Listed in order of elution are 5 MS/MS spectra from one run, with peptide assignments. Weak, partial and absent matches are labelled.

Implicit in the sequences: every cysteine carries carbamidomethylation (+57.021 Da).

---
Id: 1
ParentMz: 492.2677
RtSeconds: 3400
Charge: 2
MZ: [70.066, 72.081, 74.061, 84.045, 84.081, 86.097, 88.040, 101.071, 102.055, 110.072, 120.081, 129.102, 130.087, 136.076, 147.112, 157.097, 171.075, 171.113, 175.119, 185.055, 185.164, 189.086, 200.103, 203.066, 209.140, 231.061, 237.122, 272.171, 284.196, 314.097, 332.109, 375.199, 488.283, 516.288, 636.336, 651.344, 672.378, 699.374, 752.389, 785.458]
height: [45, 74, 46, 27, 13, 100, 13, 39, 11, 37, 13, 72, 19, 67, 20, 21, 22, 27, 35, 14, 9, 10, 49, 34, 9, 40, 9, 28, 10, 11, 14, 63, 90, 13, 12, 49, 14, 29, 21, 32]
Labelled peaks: 70.066 is P immonium; 72.081 is V immonium; 84.045 is Q-NH3 immonium; 86.097 is L/I immonium; 88.040 is D immonium; 101.071 is Q immonium; 129.102 is a(2); 157.097 is b(2); 175.119 is y(1); 272.171 is y(2); 699.374 is y(6)
Likeliest peptide: GVQADQIPR (possible, 50%)

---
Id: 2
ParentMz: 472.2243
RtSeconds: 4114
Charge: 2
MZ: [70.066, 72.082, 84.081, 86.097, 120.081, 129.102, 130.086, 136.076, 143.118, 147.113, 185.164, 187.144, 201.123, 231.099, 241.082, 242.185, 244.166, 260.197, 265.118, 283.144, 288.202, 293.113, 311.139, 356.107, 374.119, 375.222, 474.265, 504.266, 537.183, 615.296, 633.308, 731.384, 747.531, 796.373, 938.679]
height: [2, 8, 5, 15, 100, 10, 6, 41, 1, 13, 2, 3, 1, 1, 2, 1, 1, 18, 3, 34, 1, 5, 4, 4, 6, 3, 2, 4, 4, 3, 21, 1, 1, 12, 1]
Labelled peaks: 84.081 is K-NH3 immonium; 86.097 is L/I immonium; 120.081 is F immonium; 129.102 is y(1)-H2O; 130.086 is y(1)-NH3; 136.076 is Y immonium; 147.113 is y(1); 265.118 is int. YE-CO; 283.144 is a(2); 293.113 is int. YE; 311.139 is b(2); 504.266 is y(4); 615.296 is y(5)-H2O; 633.308 is y(5); 796.373 is y(6)
Likeliest peptide: FYELEDK (likely, 80%)

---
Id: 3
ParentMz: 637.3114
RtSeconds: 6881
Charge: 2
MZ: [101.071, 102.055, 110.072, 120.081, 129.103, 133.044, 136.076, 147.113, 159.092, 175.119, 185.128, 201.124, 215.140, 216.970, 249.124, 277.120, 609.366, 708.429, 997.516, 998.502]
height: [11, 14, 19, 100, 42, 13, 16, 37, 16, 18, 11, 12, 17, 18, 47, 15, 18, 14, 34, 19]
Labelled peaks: 102.055 is E immonium; 120.081 is F immonium; 129.103 is y(1)-H2O; 133.044 is C(cam) immonium; 136.076 is Y immonium; 147.113 is y(1); 201.124 is int. LS; 249.124 is a(2); 277.120 is b(2); 609.366 is y(5); 708.429 is y(6); 997.516 is y(8)
Likeliest peptide: FECEVYVLSK (likely, 80%)

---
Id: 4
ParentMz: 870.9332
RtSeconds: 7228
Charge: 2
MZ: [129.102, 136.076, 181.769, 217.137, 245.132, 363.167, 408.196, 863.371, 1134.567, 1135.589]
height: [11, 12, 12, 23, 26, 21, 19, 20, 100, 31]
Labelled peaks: 129.102 is y(1)-H2O; 136.076 is Y immonium; 217.137 is a(2); 245.132 is b(2); 363.167 is int. YAQ; 408.196 is b(3); 1134.567 is y(11)
Likeliest peptide: MIYAQPGQEGSVVSFK (possible, 60%)

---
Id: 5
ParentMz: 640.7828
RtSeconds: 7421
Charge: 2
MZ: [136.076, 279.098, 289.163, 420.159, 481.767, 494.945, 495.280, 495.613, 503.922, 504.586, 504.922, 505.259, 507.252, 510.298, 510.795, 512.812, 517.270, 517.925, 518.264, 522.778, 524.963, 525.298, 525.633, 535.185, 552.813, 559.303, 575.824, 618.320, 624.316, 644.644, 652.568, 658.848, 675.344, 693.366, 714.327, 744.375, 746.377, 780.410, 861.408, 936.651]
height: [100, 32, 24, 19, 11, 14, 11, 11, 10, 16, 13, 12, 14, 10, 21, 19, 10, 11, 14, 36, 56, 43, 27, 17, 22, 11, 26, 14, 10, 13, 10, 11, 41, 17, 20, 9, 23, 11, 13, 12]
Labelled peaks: no ion series assigned
Likeliest peptide: no peptide assigned

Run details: Protease: trypsin. Spectrometer: Q Exactive.